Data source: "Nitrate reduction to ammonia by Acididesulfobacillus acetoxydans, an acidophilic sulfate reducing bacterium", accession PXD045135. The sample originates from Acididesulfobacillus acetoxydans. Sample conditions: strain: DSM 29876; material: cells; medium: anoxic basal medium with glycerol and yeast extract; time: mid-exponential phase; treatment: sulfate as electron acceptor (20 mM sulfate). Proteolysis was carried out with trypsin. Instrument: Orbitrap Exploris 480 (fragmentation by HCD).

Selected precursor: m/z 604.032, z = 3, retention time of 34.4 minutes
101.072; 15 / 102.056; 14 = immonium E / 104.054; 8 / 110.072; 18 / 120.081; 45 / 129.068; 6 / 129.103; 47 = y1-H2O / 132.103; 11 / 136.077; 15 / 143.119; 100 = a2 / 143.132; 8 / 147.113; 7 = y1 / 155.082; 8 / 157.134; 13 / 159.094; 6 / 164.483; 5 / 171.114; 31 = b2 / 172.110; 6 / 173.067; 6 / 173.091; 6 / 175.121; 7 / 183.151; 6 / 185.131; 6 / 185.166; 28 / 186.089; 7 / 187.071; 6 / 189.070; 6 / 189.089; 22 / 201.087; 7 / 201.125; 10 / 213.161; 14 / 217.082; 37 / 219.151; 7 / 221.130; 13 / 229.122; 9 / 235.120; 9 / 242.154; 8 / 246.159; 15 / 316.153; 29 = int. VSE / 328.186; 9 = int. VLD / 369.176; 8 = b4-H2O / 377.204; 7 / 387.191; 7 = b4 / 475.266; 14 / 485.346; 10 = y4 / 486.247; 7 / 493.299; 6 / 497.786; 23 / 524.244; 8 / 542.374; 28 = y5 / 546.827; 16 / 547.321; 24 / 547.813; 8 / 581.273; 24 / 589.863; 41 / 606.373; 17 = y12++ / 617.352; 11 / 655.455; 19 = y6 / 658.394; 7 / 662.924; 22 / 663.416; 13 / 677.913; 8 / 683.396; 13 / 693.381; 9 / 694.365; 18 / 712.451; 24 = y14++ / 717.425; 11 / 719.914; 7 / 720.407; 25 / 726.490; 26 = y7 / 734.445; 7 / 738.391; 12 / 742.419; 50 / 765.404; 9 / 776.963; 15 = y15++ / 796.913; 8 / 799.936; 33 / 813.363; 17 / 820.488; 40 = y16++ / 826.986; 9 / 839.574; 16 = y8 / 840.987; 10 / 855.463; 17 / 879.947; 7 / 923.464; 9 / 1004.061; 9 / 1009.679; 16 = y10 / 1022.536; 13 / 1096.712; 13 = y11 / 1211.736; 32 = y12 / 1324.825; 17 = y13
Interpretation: AVSEVLDSGLLALGPKLK - 0.99
Mods: none; Calculated monoisotopic mass: 1809.0612 Da; Bond coverage: 13 of 17; Species: Acididesulfobacillus acetoxydans; Neutral mass: 1809.074 Da